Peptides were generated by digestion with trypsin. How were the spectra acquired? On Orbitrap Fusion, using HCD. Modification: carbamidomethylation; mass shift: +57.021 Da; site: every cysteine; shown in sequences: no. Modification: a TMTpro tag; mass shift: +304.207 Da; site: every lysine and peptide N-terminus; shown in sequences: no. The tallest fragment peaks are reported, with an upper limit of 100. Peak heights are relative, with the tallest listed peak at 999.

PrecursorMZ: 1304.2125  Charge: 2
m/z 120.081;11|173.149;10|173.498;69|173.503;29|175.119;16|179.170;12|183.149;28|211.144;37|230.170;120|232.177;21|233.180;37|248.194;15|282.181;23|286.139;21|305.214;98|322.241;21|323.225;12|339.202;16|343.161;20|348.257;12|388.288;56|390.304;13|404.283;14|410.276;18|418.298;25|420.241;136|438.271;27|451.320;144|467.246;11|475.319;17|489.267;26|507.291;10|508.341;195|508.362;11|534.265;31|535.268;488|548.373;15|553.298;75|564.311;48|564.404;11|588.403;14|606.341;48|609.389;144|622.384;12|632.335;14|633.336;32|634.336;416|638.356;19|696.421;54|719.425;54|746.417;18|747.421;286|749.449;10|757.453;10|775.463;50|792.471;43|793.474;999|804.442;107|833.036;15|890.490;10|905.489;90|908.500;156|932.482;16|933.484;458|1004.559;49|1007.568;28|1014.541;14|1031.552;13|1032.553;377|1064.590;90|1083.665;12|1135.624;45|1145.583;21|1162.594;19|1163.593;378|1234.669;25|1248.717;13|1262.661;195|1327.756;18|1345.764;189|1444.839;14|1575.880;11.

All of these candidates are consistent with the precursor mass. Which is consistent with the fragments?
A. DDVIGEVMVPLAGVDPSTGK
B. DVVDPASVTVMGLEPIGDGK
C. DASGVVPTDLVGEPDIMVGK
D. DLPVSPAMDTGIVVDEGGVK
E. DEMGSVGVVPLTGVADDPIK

A, peptide DDVIGEVMVPLAGVDPSTGK.

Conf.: 0.99
Fragment matches:
183.15: internal-PL-CO
211.14: internal-PL
282.18: internal-PLA
286.14: internal-GEV
305.21: whole tag
339.20: internal-PLAG
343.16: internal-AGVD
420.24: b1
438.27: internal-PLAGV
451.32: y1
508.34: y2
535.27: b2
553.30: internal-PLAGVD
606.34: a3
609.39: y3
634.34: b3
696.42: y4
719.43: a4
747.42: b4
775.46: y5-H2O
793.47: y5
804.44: b5
890.49: y6-H2O
905.49: a6
908.50: y6
933.48: b6
1004.56: a7
1007.57: y7
1014.54: b7-H2O
1032.55: b7
1064.59: y8
1135.62: y9
1145.58: b8-H2O
1163.59: b8
1234.67: a9
1248.72: y10
1262.66: b9
1327.76: y11-H2O
1345.76: y11
1444.84: y12
1575.88: y13